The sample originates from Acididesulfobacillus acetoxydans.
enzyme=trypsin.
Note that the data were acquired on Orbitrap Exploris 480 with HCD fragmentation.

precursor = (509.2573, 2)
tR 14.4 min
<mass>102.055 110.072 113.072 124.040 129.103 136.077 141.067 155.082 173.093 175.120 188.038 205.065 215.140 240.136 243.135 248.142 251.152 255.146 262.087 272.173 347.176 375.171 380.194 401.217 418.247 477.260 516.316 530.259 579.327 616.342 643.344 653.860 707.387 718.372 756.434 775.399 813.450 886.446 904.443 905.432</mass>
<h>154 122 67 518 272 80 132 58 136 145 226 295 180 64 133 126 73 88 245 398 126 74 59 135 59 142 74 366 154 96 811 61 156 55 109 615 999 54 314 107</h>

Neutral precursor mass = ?
The neutral mass is 1016.500 Da, from (m/z − 1.00728) × 2.

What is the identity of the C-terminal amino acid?
Arginine (R).

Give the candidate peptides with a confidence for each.
GM(ox)GILEEPR [99%]

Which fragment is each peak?
102.055 = imm. E, 141.067 = b2-CH4SO, 175.120 = y1, 205.065 = b2, 255.146 = y2-NH3, 262.087 = b3, 272.173 = y2, 347.176 = a4, 375.171 = b4, 401.217 = y3, 477.260 = precursor-CH4SO 2+, 530.259 = y4, 643.344 = y5, 756.434 = y6, 813.450 = y7
Probable co-eluting peptide: IEGSDVLER/2 at m/z 509.27, with 243.135 = b2, 516.316 = y4, 718.372 = y6, 775.399 = y7, 904.443 = y8